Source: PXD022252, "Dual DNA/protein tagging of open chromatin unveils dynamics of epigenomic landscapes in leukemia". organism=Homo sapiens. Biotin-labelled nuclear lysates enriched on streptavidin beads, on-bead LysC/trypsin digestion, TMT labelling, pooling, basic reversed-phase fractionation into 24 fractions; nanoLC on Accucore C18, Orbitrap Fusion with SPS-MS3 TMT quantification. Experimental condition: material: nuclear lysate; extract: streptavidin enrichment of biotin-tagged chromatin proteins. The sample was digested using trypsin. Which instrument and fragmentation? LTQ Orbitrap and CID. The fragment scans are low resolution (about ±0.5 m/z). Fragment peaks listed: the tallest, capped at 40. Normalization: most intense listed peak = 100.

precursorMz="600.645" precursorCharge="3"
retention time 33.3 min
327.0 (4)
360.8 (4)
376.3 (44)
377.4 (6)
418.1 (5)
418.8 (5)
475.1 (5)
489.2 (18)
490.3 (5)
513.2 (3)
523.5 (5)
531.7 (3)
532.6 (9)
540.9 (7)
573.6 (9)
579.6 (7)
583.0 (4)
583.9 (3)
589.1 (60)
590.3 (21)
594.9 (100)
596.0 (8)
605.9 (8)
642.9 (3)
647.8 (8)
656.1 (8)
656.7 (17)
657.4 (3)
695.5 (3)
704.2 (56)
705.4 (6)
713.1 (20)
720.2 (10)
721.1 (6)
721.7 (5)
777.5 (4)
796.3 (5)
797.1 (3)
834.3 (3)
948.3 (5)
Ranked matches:
1. (tmt)-FEDVGGNDM(ox)TLK(tmt)	99%
Chemical formula: C72[13C]8H128N16[15N]2O26S | Matched intensity: 50% | Backbone bonds with an ion: 5 of 11 | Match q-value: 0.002 | Observed mass: 1798.913 Da | Residues whose order the peaks leave open: F1-E2, D3-V4, G6-T10
Labelled peaks:
327.0 (4) "unassigned"
360.8 (4) "unassigned"
376.3 (44) "y1"
377.4 (6) "y1 isotope"
418.1 (5) "unassigned"
418.8 (5) "unassigned"
475.1 (5) "unassigned"
489.2 (18) "y2"
490.3 (5) "y2 isotope"
513.2 (3) "unassigned"
523.5 (5) "unassigned"
531.7 (3) "unassigned"
532.6 (9) "b8²⁺ or y8-NH3²⁺"
540.9 (7) "y8²⁺"
573.6 (9) "unassigned"
579.6 (7) "unassigned"
583.0 (4) "unassigned"
583.9 (3) "unassigned"
589.1 (60) "unassigned"
590.3 (21) "unassigned"
594.9 (100) "parent-H2O³⁺"
596.0 (8) "unassigned"
605.9 (8) "unassigned"
642.9 (3) "unassigned"
647.8 (8) "y10²⁺"
656.1 (8) "unassigned"
656.7 (17) "b10²⁺"
657.4 (3) "unassigned"
695.5 (3) "unassigned"
704.2 (56) "unassigned"
705.4 (6) "unassigned"
713.1 (20) "b11²⁺"
720.2 (10) "b4"
721.1 (6) "b4 isotope"
721.7 (5) "unassigned"
777.5 (4) "b5"
796.3 (5) "unassigned"
797.1 (3) "unassigned"
834.3 (3) "unassigned"
948.3 (5) "unassigned"